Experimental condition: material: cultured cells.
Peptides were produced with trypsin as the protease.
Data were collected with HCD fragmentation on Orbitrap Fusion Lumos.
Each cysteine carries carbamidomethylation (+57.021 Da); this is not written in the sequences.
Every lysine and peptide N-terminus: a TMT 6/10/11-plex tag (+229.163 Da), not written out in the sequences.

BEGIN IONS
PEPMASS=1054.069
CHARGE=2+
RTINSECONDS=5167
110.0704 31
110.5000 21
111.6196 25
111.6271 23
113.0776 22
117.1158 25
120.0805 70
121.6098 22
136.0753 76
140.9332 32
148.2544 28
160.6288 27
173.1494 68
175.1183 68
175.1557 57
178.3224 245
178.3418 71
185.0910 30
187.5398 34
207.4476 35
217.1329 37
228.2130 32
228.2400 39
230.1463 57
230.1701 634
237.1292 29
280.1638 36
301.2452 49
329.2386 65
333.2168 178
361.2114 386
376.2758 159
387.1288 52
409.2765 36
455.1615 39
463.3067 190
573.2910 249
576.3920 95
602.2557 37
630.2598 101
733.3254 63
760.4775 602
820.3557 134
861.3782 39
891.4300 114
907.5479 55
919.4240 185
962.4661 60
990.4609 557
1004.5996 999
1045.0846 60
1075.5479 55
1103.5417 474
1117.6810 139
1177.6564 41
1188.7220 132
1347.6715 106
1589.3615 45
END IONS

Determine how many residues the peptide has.
15 amino acid residues.

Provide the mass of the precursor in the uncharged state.
The expression (m/z − 1.00728) × 2 evaluates to 2106.123 Da.

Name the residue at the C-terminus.
Residue: lysine (K).

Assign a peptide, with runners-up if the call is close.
{"MPDCSVALPFPSISK": "99%"}

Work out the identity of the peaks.
120.0805 → Imm-F
185.0910 → PS internal
230.1701 → intact tag
333.2168 → a1
361.2114 → b1
376.2758 → y1
463.3067 → y2
573.2910 → b3
576.3920 → y3
630.2598 → PDCSVA internal
733.3254 → b4
760.4775 → y5
820.3557 → b5
891.4300 → a6
907.5479 → y6
919.4240 → b6
962.4661 → a7
990.4609 → b7
1004.5996 → y7
1075.5479 → a8
1103.5417 → b8
1117.6810 → y8
1188.7220 → y9
1347.6715 → b10